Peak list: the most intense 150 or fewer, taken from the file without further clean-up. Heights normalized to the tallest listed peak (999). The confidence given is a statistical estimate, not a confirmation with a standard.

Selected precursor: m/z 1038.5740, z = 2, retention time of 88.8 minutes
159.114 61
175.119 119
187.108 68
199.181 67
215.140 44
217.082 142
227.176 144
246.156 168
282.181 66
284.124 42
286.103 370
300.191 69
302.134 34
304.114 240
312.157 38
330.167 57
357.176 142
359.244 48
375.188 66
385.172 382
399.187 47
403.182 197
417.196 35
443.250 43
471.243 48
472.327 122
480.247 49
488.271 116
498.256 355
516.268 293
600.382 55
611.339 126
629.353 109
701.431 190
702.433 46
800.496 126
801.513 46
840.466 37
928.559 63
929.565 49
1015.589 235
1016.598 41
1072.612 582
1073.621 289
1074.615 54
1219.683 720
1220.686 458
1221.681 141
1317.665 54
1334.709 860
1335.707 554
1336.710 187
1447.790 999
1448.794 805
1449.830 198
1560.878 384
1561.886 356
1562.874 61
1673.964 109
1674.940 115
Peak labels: y(1) (175.119), y(2) (246.156), y(3) (359.244), y(4) (472.327), y(5) (600.382), y(6) (701.431), y(7) (800.496), y(8) (928.559), y(9) (1015.589), y(10) (1072.612), y(11) (1219.683), y(12) (1334.709), y(13) (1447.790), y(14) (1560.878), y(15) (1673.964), b(2) (217.082), b(3) (304.114), b(4) (403.182), b(5) (516.268), b(6) (629.353), b(3)-H2O (286.103), b(4)-H2O (385.172), b(5)-H2O (498.256), b(6)-H2O (611.339), a(4) (375.188), a(5) (488.271), int(SV-CO) (159.114), int(SV) (187.108), int(LI-CO) (199.181), int(LI) (227.176), int(SVL-H2O) (282.181), int(DSV-H2O) (284.124), int(SVL) (300.191), int(DSV) (302.134), y(6)+i (702.433), y(8)+i (929.565), y(9)+i (1016.598), y(10)+i (1073.621), y(10)+2i (1074.615), y(11)+i (1220.686), y(11)+2i (1221.681), y(12)+i (1335.707), y(12)+2i (1336.710), y(13)+i (1448.794), y(14)+i (1561.886)
Putative peptide: TDSVLIIDFGSQVTQLIAR
ID confidence: 99%
Next best: none close
Molecular formula: C92H154N24O30
Error: +3.5 ppm
Share of listed intensity explained: 91%
From protein: GMP synthase [glutamine-hydrolyzing] (guaA, N0B2D1)
Position in protein: 2-20
Measured neutral mass: 2075.133 Da
Stretches of unproven order: T1-D2

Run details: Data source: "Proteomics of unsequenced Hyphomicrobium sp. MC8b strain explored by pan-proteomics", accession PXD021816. Species of origin: Hyphomicrobium sp. MC8b. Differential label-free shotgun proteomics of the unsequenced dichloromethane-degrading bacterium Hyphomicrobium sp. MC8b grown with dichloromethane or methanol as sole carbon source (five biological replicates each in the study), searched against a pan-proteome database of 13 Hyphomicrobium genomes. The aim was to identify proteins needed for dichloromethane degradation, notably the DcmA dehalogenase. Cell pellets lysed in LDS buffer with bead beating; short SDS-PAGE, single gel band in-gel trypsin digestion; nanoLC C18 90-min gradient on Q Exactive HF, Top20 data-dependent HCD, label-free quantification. Conditions of this sample: strain: MC8b; material: cells; medium: mineral minimal medium; time: exponential phase; genome: PRJEB40967. The proteins were cleaved with trypsin. Data were collected on Q Exactive HF.